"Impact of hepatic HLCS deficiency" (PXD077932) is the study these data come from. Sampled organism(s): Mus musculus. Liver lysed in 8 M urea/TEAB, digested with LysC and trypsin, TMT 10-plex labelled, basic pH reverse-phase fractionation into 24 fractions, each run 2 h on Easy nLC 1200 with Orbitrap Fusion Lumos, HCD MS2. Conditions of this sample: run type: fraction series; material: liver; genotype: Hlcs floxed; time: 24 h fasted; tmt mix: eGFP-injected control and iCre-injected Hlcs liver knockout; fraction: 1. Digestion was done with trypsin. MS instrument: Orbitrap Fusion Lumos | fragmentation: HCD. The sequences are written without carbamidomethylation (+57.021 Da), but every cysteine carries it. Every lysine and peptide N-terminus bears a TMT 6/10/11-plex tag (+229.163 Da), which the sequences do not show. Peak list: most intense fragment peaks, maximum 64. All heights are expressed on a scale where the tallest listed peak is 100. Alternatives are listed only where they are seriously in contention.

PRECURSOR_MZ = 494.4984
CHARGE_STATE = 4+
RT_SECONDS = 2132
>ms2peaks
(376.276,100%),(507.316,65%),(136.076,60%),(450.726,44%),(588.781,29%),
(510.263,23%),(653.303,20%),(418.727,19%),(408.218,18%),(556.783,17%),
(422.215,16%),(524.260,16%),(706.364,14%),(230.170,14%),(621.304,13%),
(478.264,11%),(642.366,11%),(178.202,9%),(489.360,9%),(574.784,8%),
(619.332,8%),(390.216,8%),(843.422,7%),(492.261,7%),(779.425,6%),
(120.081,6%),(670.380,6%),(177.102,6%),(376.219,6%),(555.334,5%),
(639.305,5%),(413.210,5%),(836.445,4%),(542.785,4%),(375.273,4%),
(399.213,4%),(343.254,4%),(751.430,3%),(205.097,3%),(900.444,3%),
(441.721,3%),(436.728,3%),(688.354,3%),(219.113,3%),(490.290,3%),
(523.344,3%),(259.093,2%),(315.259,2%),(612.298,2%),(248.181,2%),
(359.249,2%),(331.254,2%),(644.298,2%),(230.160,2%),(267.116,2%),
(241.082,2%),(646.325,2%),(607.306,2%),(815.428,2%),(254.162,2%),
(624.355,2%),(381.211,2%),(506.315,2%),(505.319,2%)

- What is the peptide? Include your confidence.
  LM[Oxidation]ESHGFEEYMK
Conf.: 0.99

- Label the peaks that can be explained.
  - imm(F), 120.08
- imm(Y), 136.08
- internal-GF-CO, 177.10
- internal-GF, 205.10
- whole tag, 230.17
- internal-EE-H2O, 241.08
- y2++, 254.16
- internal-EE, 259.09
- a1, 315.26
- b1, 343.25
- y1-NH3, 359.25
- y1, 376.28
- b5-H2O++, 413.21
- b5++, 422.22
- b6-H2O++, 441.72
- b6++, 450.73
- b2, 490.29
- y2, 507.32
- b7++, 524.26
- b3-CH4SO, 555.33
- b8++, 588.78
- b3, 619.33
- b4-CH4SO, 642.37
- b9-H2O++, 644.30
- b9++, 653.30
- y3, 670.38
- b4-H2O, 688.35
- b4, 706.36
- b5-CH4SO, 779.43
- a5, 815.43
- b6-CH4SO, 836.45
- b5, 843.42
- b6, 900.44

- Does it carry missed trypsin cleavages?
  None present.